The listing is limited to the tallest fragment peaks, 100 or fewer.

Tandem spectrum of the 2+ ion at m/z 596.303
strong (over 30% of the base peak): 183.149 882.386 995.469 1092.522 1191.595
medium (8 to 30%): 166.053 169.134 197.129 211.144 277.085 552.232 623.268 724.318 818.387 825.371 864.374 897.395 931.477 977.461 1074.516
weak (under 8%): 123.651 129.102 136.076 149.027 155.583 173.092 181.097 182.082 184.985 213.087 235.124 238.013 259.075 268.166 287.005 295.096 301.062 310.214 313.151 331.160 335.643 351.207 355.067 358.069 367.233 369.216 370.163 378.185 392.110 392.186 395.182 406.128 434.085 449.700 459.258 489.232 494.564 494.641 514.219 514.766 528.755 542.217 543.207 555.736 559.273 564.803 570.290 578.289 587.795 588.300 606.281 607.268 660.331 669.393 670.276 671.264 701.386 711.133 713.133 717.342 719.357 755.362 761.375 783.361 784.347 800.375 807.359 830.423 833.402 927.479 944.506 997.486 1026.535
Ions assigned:
166.053	y1 +M(+15.99)
295.096	y2 +E
552.232	y4 +KE
623.268	y5 +A
724.318	y6 +T
825.371	y7 +T
882.386	y8 +G
995.469	y9 +L
1092.522	y10 +P
197.129	b2 +VP
310.214	b3 +L
367.233	b4 +G
1026.535	b10
277.085	y2-H2O
406.128	y3-H2O
559.273	y5-CH4SO
807.359	y7-H2O
818.387	y8-CH4SO
864.374	y8-H2O
931.477	y9-CH4SO
977.461	y9-H2O
489.232	y9-H2O 2+
1074.516	y10-H2O
169.134	a2
1191.595	parent
173.092	int TA
183.149	int PL-CO
211.144	int PL
268.166	int PLG
331.160	int GTTA
Proposed peptides:
1. VPLGTTAKEEM(+15.99)	almost certain
Chemical formula: C50H86N12O19S
Calculated monoisotopic mass: 1190.5853 Da
Bonds covered: 9 of 10
From protein: Succinate dehydrogenase cytochrome b560 subunit, mitochondrial (SDHC, Q99643)
Residues: 28-38
Protein's organism: Homo sapiens
Measured neutral mass: 1190.591 Da

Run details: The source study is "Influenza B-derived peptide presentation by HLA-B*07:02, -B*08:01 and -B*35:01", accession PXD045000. Biological source: Homo sapiens. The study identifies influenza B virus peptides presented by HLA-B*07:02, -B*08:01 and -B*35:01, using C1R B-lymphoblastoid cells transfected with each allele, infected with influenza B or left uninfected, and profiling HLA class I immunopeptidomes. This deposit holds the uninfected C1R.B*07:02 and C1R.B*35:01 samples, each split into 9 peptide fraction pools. Sample details: strain: C1R.B*35:01; material: B-lymphoblastoid cells; genotype: transfected with HLA-B*35:01; treatment: uninfected; extract: HLA class I peptides immunopurified with W6/32 antibody; fraction: pool 2. The experiment did not involve protease digestion of the sample. The mass spectrometer used for acquisition was Q Exactive.